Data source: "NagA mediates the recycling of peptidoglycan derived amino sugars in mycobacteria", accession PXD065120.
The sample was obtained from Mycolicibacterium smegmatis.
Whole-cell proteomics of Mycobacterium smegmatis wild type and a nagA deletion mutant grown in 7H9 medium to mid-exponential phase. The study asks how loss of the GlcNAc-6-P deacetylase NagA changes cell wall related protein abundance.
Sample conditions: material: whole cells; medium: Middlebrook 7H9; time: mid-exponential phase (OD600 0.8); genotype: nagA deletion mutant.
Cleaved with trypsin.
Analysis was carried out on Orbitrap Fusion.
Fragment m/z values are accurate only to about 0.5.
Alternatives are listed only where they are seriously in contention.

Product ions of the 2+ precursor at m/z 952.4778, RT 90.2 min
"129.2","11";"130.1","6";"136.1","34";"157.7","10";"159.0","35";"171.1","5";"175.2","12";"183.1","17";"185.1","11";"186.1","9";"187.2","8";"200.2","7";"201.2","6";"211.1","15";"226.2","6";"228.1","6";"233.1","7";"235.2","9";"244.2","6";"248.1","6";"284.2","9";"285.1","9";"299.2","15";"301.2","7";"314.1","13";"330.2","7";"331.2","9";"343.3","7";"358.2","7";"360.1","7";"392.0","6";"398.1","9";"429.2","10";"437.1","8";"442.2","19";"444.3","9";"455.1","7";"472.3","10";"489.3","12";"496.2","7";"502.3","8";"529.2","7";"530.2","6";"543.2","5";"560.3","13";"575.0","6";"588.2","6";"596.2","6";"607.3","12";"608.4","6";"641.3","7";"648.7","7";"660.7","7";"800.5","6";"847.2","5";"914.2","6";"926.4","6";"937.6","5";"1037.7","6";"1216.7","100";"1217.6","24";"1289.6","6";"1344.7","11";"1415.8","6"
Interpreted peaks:
175.2 → y1+
331.2 → y3+
607.3 → y5+
1216.7 → y11+
1344.7 → y12+
1415.8 → y13+
489.3 → b4+
314.1 → y3-NH3+
442.2 → y4-H2O+
171.1 → b2-H2O+
358.2 → b3-NH3+
472.3 → b4-NH3+
543.2 → b5-NH3+
560.3 → b5+ or y10++
159.0 → imm(W)
608.4 → y5+ isotope
1217.6 → y11+ isotope
Peptide candidates:
* MGWNAQPTAQVIFEGVR (prob. 0.90)
Chemical formula: C85H130N24O24S | Monoisotopic mass: 1902.9411 Da | Bond coverage: 6 of 16 | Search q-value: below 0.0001 | Protein match: Acyl-CoA dehydrogenase (fadE9, I7G5S1) | Taxon: Mycolicibacterium smegmatis